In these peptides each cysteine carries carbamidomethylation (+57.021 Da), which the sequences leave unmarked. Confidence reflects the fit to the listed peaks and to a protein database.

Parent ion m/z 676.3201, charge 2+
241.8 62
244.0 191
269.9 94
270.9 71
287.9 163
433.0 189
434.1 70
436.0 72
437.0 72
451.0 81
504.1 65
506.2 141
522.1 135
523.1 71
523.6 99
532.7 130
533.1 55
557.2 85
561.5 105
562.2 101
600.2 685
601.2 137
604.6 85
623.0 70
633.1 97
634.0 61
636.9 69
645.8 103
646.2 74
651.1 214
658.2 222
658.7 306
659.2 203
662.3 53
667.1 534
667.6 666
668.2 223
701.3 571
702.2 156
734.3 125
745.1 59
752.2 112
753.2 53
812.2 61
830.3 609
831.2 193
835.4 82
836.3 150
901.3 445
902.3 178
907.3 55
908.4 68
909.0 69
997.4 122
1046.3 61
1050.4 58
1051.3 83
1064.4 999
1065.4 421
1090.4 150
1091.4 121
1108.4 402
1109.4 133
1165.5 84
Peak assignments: y2 +PK 244.0, y5 +PQM 600.2, y6 +T 701.3, y7 +E 830.3, y8 +A 901.3, y9 +Y 1064.4, y9²⁺ 532.7, y10 +T 1165.5, b2 +WT 287.9, b3 +Y 451.0, b4 +A 522.1, b5 +E 651.1, b6 +T 752.2, b9 +PQM 1108.4, y7-H2O 812.2, y9-H2O 1046.3, b2-H2O 269.9, b3-H2O 433.0, b4-H2O 504.1, b6-H2O 734.3, b9-H2O 1090.4, precursor-H2O²⁺ 667.6, y5 13C 601.2, y6 13C 702.2, b6 13C 753.2, y7 13C 831.2, y8 13C 902.3, y9 13C 1065.4, b9 13C 1109.4
Candidate: WTYAETPQMPK (prob. 0.99)
PTMs: none
Molecular formula: C62H90N14O18S
Calculated mass: 1350.6278 Da
Mass error: -1.6 ppm
Matched intensity: 65%
Cleavages seen: 7 of 10
Residues the ladder does not order: P7-M9, P10-K11

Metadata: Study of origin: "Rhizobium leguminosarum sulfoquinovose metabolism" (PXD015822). Sample from Rhizobium cf. leguminosarum. The sample: material: whole cell lysate; treatment: sulfoquinovose. Enzymatic digestion was performed using trypsin. Peptides were fragmented with CID and the spectra were recorded on LTQ Orbitrap Elite. Low-resolution MS/MS; allow 0.5 m/z on fragment masses.